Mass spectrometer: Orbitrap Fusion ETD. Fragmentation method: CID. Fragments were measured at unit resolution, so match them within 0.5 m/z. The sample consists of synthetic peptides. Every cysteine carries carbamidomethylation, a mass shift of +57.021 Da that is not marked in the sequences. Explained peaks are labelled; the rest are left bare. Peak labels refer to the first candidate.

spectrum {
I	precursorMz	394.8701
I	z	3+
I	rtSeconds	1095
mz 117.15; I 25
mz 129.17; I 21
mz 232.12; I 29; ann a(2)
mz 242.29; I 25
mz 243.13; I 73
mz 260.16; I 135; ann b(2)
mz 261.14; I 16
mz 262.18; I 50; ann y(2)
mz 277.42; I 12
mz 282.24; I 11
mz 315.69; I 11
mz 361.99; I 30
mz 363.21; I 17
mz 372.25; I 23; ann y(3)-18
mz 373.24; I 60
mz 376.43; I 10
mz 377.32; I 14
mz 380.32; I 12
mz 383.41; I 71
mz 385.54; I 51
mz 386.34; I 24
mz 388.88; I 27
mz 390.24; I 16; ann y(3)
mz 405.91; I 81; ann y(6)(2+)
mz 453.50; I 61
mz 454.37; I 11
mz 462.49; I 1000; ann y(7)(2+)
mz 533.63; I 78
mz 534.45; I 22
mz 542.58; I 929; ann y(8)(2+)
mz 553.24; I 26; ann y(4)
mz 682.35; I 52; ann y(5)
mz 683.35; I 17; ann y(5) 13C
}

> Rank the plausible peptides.
VCLKEYQSR, probability 0.99